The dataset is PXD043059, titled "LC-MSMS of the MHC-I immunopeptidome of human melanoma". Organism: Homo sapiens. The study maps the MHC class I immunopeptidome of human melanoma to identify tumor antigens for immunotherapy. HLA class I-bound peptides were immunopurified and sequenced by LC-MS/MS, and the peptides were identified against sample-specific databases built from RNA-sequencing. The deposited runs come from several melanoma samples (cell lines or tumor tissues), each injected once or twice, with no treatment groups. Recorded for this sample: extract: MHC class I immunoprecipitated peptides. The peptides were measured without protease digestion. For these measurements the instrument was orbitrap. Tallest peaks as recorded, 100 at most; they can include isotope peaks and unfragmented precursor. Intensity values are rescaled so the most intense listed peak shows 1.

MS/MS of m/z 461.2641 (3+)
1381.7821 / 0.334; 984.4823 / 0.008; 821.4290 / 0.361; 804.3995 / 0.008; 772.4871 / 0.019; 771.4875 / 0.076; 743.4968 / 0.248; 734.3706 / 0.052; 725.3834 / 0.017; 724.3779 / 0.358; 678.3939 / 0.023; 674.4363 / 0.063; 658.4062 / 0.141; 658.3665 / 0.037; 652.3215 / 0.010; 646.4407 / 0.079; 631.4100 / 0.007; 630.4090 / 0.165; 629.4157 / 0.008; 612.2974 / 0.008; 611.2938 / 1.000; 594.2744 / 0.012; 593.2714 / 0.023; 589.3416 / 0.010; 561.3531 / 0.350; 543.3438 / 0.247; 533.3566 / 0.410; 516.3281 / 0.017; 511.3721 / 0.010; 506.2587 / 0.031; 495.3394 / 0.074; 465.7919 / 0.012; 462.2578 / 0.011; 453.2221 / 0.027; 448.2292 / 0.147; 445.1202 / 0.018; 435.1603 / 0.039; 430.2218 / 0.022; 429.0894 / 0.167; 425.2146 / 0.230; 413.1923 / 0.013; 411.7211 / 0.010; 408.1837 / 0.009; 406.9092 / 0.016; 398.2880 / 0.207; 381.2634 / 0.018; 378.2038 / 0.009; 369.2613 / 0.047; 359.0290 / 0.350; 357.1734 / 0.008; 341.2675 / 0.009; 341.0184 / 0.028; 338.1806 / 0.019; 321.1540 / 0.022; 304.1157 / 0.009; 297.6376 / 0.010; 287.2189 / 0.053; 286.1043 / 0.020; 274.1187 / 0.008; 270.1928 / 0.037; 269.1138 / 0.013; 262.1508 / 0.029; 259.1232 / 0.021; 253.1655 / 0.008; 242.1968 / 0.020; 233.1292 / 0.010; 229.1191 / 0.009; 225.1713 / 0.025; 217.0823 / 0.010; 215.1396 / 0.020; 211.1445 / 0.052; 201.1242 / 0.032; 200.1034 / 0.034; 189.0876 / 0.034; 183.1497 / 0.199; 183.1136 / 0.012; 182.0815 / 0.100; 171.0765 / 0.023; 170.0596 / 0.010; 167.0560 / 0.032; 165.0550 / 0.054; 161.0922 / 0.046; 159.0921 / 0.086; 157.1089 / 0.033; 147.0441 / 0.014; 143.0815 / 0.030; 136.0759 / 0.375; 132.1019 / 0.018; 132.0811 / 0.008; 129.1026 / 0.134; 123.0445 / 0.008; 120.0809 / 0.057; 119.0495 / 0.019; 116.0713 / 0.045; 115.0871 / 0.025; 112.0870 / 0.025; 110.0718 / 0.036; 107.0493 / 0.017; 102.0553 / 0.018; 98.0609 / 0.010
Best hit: RLKYPLWSRY (99%)
Molecular formula: C67H100N18O14; Precursor error: +2.8 ppm; Share of listed intensity explained: 69%; Cleavages seen: 8 of 9; Species: Homo sapiens; Observed mass: 1380.770 Da; Residues the ladder does not order: R1-L2
Fragment ions: 611.2938 [y4], 533.3566 [a4], 136.0759 [imm Y], 821.4290 [y6], 724.3779 [y5], 561.3531 [b4], 1381.7821 [precursor], 743.4968 [a6], 543.3438 [b4-H2O], 425.2146 [y3], 398.2880 [b3], 183.1497 [int. PL-CO], 630.4090 [a5], 658.4062 [b5], 182.0815 [y1], 159.0921 [imm W], 771.4875 [b6], 211.1445 [int. PL], 270.1928 [b2], 112.0870 [imm R-NH3], 430.2218 [int. WSR], 321.1540 [y2-NH3], 242.1968 [a2], 338.1806 [y2], 772.4871 [b6 13C], 381.2634 [b3-NH3], 725.3834 [y5 13C], 297.6376 [y4-NH3 2+], 408.1837 [y3-NH3], 612.2974 [y4 13C], 274.1187 [int. WS], 804.3995 [y6-NH3], 253.1655 [b2-NH3], 631.4100 [a5 13C]